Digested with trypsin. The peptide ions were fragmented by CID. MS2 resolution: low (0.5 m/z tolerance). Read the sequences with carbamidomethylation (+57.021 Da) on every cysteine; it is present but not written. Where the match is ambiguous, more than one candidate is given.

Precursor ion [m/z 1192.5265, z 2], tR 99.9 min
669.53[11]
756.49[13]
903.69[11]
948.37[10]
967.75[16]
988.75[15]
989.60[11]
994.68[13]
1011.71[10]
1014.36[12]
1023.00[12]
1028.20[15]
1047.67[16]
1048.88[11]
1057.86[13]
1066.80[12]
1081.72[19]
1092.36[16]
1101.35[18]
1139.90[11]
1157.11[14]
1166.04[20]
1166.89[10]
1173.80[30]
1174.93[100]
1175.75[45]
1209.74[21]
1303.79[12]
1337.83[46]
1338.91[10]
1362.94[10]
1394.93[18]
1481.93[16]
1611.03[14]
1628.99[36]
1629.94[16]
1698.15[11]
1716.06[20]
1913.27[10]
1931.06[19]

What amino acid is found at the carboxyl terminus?
Phenylalanine (F).

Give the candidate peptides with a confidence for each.
1. DLTSLGHNENQQGSFSSQGGSSF: very strong

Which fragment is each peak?
- b12, 1337.83
- y12, 1175.75
- b15, 1628.99
- b11, 1209.74
- b16, 1716.06
- b10, 1081.72
- b18, 1931.06
- b13, 1394.93
- y11, 1047.67
- b14, 1481.93
- b9, 967.75
- b15 isotope, 1629.94
- y20^2, 1028.20
- b15-H2O, 1611.03
- b19^2, 994.68
- y8, 756.49
- b21^2, 1066.80
- y13, 1303.79
- y9, 903.69
- y7, 669.53
- b12 isotope, 1338.91

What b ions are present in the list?
b9, b10, b11, b12, b13, b14, b15, b16, b18, b19 and b21.

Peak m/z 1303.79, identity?
m/z 1303.79 is assigned as y13, that is, the last 13 residues (QQGSFSSQGGSSF), charge 1+.